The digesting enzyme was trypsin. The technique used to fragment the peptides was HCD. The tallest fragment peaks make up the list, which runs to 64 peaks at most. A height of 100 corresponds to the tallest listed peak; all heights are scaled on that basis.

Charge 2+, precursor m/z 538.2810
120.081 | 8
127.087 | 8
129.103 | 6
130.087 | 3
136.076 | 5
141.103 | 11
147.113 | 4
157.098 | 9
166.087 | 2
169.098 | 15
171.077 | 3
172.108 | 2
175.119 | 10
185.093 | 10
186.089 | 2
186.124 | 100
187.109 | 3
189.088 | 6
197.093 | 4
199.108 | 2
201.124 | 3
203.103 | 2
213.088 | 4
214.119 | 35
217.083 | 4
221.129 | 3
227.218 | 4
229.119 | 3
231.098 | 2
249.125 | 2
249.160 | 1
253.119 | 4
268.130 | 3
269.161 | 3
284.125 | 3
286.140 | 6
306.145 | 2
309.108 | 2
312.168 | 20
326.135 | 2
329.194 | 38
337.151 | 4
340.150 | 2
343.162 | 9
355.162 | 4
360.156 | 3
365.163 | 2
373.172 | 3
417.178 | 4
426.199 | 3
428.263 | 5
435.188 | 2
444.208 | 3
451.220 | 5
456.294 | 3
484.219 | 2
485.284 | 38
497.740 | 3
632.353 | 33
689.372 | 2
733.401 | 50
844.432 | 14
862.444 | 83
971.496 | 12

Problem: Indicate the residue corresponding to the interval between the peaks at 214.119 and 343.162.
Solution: The observed gap, 129.043, agrees with the residue mass of glutamate (E), 129.043.

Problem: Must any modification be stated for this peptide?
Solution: No reportable modification.

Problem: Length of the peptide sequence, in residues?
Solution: It contains 10 residues.

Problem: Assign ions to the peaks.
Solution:
* 175.119 = y_1 +R
* 329.194 = y_3 +PG
* 428.263 = y_4 +V
* 485.284 = y_5 +G
* 632.353 = y_6 +F
* 733.401 = y_7 +T
* 862.444 = y_8 +E
* 214.119 = b_2 +NV
* 343.162 = b_3 +E
* 444.208 = b_4 +T
* 312.168 = y_3-NH3
* 197.093 = b_2-NH3
* 326.135 = b_3-NH3
* 426.199 = b_4-H2O
* 186.124 = a_2
* 129.103 = int. GV-CO
* 157.098 = int. GV
* 201.124 = int. VE-CO
* 203.103 = int. ET-CO
* 213.088 = int. ET-H2O
* 221.129 = int. TF-CO
* 229.119 = int. VE
* 231.098 = int. ET
* 249.125 = int. TF
* 306.145 = int. TFG
* 435.188 = int. ETFG
* 120.081 = imm. F

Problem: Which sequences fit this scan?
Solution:
1. NVETFGVPGR, confident, 99%